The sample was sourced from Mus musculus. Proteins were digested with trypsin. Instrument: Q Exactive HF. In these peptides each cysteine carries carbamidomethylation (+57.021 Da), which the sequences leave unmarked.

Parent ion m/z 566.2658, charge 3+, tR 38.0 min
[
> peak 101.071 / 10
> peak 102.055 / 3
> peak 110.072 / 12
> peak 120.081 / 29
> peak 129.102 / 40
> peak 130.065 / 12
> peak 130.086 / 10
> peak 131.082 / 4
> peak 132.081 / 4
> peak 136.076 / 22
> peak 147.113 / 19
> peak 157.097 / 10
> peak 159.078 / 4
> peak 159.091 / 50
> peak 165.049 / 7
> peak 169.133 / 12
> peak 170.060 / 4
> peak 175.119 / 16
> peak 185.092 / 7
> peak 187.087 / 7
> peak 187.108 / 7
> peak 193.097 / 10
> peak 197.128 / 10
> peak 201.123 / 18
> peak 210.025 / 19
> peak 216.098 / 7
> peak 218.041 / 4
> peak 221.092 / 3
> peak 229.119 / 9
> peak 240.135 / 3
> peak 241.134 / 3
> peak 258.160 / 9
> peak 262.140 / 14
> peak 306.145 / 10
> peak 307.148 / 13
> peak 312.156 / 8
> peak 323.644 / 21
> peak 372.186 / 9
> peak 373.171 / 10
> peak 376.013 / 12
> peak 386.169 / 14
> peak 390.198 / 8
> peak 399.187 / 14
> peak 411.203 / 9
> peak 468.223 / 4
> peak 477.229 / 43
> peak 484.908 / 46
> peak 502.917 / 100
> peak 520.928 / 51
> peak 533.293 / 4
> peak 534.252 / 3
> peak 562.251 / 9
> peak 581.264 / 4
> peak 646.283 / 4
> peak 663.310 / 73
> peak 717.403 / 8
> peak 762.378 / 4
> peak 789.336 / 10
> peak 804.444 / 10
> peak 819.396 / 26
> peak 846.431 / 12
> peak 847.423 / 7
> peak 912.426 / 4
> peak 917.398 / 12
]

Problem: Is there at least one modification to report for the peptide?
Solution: The answer is no.

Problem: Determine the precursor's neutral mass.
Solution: The calculation (m/z − 1.00728) × 3 returns 1695.776 Da.

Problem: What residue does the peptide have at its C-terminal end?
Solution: It is lysine (K).

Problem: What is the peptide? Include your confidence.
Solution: SPVDYGTSAGVWSQDK
Est. probability: 0.99

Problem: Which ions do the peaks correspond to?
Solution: 101.071 -> imm Q; 129.102 -> y1-H2O; 130.086 -> y1-NH3; 136.076 -> imm Y; 147.113 -> y1; 157.097 -> a2; 159.091 -> imm W; 185.092 -> b2; 187.087 -> y3-NH3++; 216.098 -> internal-SAG; 262.140 -> y2; 312.156 -> internal-PVD; 323.644 -> y5-NH3++; 372.186 -> y3-H2O; 373.171 -> y3-NH3; 390.198 -> y3; 399.187 -> b4; 477.229 -> y4; 534.252 -> a5; 562.251 -> b5; 646.283 -> y5-NH3; 663.310 -> y5; 762.378 -> y6; 789.336 -> b8-H2O; 819.396 -> y7; 917.398 -> b10-H2O

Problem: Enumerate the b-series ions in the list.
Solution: b2, b4 and b5.

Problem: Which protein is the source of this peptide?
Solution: YTH domain-containing family protein 1 (Ythdf1, P59326), residues 454 to 469.

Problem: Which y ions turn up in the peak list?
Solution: y1, y2, y3, y4, y5, y6 and y7.